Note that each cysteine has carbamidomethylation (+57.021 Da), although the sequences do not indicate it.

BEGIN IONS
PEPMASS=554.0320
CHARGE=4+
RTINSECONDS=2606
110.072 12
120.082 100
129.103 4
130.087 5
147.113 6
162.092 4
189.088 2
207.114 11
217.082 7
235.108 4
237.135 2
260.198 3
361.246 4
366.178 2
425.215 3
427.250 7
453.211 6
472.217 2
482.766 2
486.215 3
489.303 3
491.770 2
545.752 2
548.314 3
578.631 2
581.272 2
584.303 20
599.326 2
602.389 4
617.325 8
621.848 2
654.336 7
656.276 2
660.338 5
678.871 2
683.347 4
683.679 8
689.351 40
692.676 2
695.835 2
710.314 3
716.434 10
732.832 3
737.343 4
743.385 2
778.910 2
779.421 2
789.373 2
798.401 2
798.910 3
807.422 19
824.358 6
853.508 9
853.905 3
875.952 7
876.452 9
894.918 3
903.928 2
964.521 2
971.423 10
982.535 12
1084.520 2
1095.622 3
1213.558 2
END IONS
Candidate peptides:
#1 FSEVHGAENFIQ[Deamidated]HNLQTLK (0.99)
Molecular formula: C99H149N27O31
Calculated monoisotopic mass: 2212.0913 Da
Bonds covered: 18 of 18
From protein: Lysophosphatidic acid receptor 6 (LPAR6, P43657)
Species: Homo sapiens
Measured neutral mass: 2212.099 Da
Residues the ladder does not order: none
Assigned peaks: 110.072 immonium H, 120.082 immonium F, 129.103 y1-H2O+, 130.087 y1-NH3+, 147.113 y1+, 189.088 SE-CO internal, 207.114 a2+, 217.082 SE internal, 235.108 b2+, 237.135 VH internal, 260.198 y2+, 361.246 y3+, 366.178 EVH internal, 427.250 y7++, 453.211 SEVH internal, 482.766 y8-H2O++, 486.215 b9++, 489.303 y4+, 491.770 y8++, 548.314 y9++, 584.303 y15+++, 602.389 y5+, 617.325 y16+++, 621.848 y10++, 660.338 y17+++, 678.871 y11++, 689.351 y18+++, 716.434 y6+, 743.385 y12++, 778.910 y13++, 798.910 y14-NH3++, 807.422 y14++, 853.905 b15-H2O++, 875.952 y15++, 876.452 y15++ iso1, 964.521 y8-H2O+, 971.423 b9+, 982.535 y8+, 1095.622 y9+, 1213.558 b11-H2O+

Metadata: Derived from Homo sapiens. For digestion, trypsin was used. The experiment used HCD for fragmentation.